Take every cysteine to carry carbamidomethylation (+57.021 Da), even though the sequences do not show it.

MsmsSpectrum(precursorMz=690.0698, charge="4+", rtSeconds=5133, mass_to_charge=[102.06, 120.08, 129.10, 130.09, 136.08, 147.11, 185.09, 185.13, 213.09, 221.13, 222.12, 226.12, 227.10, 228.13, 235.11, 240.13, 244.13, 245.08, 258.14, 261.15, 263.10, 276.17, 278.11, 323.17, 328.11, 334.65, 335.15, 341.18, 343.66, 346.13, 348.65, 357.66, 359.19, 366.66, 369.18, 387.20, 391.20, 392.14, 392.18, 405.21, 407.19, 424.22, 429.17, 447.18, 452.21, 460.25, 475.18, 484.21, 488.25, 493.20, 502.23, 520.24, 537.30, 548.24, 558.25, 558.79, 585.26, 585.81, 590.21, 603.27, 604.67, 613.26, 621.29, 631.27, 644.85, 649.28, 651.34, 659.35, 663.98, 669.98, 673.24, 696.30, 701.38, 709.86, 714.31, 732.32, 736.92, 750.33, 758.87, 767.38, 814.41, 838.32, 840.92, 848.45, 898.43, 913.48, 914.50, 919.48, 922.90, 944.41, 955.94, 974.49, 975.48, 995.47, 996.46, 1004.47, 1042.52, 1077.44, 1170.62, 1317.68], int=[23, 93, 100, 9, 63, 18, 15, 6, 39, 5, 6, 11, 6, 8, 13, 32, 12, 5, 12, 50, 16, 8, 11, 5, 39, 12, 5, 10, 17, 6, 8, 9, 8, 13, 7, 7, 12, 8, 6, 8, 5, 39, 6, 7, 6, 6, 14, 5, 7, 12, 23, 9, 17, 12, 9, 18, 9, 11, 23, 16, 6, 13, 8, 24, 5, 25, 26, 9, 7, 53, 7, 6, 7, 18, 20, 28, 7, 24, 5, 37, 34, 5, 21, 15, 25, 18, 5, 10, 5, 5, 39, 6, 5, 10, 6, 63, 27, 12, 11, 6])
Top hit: EKFDETPDDFDTFKEVYNLYNK
Match probability: 99%
Error: +0.3 ppm; Share of listed intensity explained: 78%; Bond coverage: 20 of 21; Precursor neutral mass: 2756.250 Da; Residues the ladder does not order: E1-K2
Peaks accounted for: a1 = 102.06, immonium F = 120.08, y1-H2O = 129.10, y1-NH3 = 130.09, immonium Y = 136.08, y1 = 147.11, internal PD-CO = 185.09, internal PD = 213.09, internal NL = 228.13, internal FD-CO = 235.11, b2-H2O = 240.13, y2-NH3 = 244.13, internal DE = 245.08, b2 = 258.14, y2 = 261.15, internal FD = 263.10, internal KF = 276.17, internal YN = 278.11, internal PDD = 328.11, b6-H2O++ = 366.66, b3-H2O = 387.20, internal KFD = 391.20, internal FDE = 392.14, internal EVY = 392.18, b3 = 405.21, y3-NH3 = 407.19, y3 = 424.22, internal PDDF = 475.18, internal FDET = 493.20, b4-H2O = 502.23, b4 = 520.24, y4 = 537.30, y9++ = 585.81, internal PDDFD = 590.21, a5 = 621.29, b5-H2O = 631.27, b5 = 649.28, y5 = 651.34, y10++ = 659.35, y16+++ = 669.98, y11++ = 709.86, b6-H2O = 732.32, b6 = 750.33, y12-NH3++ = 758.87, y12++ = 767.38, y6 = 814.41, y13++ = 840.92, y14++ = 898.43, y7 = 913.48, b15++ = 922.90, y15++ = 955.94, y16-H2O++ = 995.47, y16++ = 1004.47, y8 = 1042.52, b9 = 1077.44, y9 = 1170.62, y10 = 1317.68

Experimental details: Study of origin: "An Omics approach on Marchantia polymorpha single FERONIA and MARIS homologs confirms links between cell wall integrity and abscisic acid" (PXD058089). Species of origin: Marchantia polymorpha. Conditions of this sample: run type: fraction series; material: thallus with rhizoids; pooled conditions: Tak-1, Tak-2, Mpfer-1, Mpmri-1; extract: strong cation exchange fractionation; fraction: SCX fraction 8. Protease for the digest: trypsin. Note that the data were acquired on Q Exactive Plus with HCD fragmentation.